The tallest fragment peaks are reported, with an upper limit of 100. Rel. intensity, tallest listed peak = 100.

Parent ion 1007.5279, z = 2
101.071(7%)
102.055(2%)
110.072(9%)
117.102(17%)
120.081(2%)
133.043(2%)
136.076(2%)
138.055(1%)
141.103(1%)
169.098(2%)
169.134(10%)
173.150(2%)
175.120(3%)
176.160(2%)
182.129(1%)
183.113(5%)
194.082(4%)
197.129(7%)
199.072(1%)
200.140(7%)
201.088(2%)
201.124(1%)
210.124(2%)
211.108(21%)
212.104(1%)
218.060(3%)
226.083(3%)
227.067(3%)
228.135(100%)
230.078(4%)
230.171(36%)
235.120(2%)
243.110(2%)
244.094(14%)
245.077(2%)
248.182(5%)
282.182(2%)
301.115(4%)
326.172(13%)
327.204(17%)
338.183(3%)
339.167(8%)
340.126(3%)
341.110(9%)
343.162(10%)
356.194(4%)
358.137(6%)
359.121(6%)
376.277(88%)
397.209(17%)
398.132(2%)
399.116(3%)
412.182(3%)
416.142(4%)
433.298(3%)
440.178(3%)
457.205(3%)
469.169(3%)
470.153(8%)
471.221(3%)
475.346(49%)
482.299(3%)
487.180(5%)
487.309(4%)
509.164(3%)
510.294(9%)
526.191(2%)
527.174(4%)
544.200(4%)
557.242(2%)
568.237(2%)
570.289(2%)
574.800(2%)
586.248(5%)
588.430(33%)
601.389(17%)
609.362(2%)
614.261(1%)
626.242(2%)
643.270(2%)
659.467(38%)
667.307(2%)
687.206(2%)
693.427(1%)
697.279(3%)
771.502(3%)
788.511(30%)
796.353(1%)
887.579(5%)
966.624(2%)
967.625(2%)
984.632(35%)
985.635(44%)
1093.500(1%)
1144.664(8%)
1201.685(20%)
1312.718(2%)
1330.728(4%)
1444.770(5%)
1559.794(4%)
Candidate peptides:
1. VQVQDNEGC(cam)PVEALVK(tmt), high
Calculated monoisotopic mass: 2013.0404 Da
Mass error: +0.4 ppm
Share of listed intensity explained: 75%
Bonds covered: 14 of 15
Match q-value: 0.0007
Protein match: Filamin-A (FLNA, P21333)
Residues: 709-724
Protein's organism: Homo sapiens
Explained peaks:
imm Q: 101.071
imm E: 102.055
imm C(cam): 133.043
internal PV-CO: 169.134
internal PV: 197.129
a2+: 200.140
internal EA: 201.088
b2-H2O+: 210.124
b2-NH3+: 211.108
internal GC(cam): 218.060
b2+: 228.135
internal DN: 230.078
intact tag: 230.171
internal QD: 244.094
internal NEG: 301.115
internal PVE: 326.172
b3+: 327.204
internal DNE-H2O: 341.110
internal VQD: 343.162
internal QVQ: 356.194
internal QDN: 358.137
internal DNE: 359.121
y1+: 376.277
internal PVEA: 397.209
internal DNEG: 416.142
internal VQDN: 457.205
internal QVQD: 471.221
y2+: 475.346
internal QDNE: 487.180
internal PVEAL: 510.294
b5+: 570.289
y3+: 588.430
internal PVEALV: 609.362
y4+: 659.467
b6-NH3+: 667.307
y5+: 788.511
b7-NH3+: 796.353
y6+: 887.579
y7-H2O+: 966.624
y7+: 984.632
y8+: 1144.664
y9+: 1201.685
y10-H2O+: 1312.718
y10+: 1330.728
y11+: 1444.770
y12+: 1559.794

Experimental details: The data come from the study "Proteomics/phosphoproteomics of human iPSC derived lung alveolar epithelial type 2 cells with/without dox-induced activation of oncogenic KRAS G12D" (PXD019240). The biological source of the sample is Homo sapiens. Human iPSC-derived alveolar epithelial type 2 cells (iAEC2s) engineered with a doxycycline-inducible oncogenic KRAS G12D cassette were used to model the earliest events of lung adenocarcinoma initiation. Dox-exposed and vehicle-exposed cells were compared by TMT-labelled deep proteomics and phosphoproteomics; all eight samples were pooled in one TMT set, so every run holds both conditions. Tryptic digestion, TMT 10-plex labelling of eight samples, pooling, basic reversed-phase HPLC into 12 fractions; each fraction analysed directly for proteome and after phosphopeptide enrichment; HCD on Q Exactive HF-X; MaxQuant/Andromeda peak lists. Sample details: strain: iPSC line with NKX2-1 GFP and SFTPC tdTomato reporters; material: iPSC-derived alveolar epithelial type 2 cells; genotype: doxycycline-inducible KRAS G12D in AAVS1; extract: whole proteome; tmt mix: doxycycline vs vehicle. For digestion, trypsin was used. The instrument in this experiment was Q Exactive HF-X. Fragment m/z values are singly charged equivalents where a charge could be assigned, and as recorded otherwise.